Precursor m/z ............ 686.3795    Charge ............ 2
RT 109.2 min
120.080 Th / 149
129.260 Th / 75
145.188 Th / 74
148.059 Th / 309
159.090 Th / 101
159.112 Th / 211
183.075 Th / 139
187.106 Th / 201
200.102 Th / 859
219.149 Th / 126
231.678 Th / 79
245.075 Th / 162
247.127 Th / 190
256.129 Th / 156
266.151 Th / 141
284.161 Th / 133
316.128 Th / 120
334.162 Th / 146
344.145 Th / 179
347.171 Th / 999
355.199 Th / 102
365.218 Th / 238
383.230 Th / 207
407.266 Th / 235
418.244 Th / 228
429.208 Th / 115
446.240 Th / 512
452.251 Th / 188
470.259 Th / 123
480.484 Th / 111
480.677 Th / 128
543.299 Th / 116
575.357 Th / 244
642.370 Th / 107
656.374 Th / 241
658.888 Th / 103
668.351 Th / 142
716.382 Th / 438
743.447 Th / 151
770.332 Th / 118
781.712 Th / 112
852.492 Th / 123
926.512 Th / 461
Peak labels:
120.080,Imm-F
148.059,y1
159.112,VS-CO internal
183.075,b2-NH3
187.106,VS internal
200.102,b2
247.127,y2
266.151,PVS-H2O internal
284.161,PVS internal
334.162,y3
347.171,b3
383.230,PVSV internal
407.266,VPLP internal
418.244,a4
429.208,b4-NH3
446.240,b4
470.259,PVSVS internal
543.299,b5
656.374,b6
716.382,y7
852.492,b8
926.512,y9
Best candidate: AQFVPLPVSVSVE
Assignment confidence: 99%
Formula: C64H102N14O19 | Calculated monoisotopic mass: 1370.7446 Da | Mass error: -0.1 ppm | Organism: Bos taurus | Neutral mass: 1370.744 Da | Order taken from the database: A1-Q2, P7-V8, S9-V10

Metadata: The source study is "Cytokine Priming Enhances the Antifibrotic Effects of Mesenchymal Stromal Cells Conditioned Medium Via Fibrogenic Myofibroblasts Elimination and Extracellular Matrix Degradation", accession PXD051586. Sample organism: Homo sapiens. The sample: strain: adipose-derived mesenchymal stromal cells; material: conditioned medium; treatment: none (resting); extract: proteins retained on 3 kDa filter. Proteolysis: trypsin. Mass spectrometer: Orbitrap Fusion.